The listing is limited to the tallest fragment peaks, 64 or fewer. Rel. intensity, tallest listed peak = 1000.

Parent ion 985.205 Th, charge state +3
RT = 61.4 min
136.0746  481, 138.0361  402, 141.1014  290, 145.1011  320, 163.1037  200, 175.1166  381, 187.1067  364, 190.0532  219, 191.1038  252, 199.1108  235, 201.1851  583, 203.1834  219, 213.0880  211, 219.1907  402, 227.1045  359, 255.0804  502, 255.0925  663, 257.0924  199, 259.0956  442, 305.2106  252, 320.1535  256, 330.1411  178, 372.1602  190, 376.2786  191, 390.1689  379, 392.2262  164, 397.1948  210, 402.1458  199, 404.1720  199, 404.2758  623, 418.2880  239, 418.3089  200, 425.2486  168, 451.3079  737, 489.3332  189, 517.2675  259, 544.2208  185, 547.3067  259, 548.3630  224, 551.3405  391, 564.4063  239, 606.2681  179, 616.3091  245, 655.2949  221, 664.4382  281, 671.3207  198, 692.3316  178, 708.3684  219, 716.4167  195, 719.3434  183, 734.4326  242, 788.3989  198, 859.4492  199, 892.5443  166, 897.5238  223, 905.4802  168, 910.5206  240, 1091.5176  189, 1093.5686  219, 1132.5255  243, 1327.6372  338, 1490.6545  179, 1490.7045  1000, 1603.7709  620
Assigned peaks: imm. Y (136.0746); whole tag (305.2106); b2+ (489.3332); y2+ (564.4063); b5-H2O+ (716.4167); b5+ (734.4326); b10+ (1327.6372)
Rank 1: (itraq8)-LAASSYGEDELMSLIQTLYIK(itraq8) [tentative]

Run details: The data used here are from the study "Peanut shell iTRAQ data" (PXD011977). The biological material was derived from Arachis hypogaea. Conditions of this sample: run type: fraction series; material: shell; extract: high-pH reversed-phase peptide fraction; itraq channels: mixed treatment conditions. The proteins were cleaved with trypsin. Acquisition was done on TripleTOF 5600.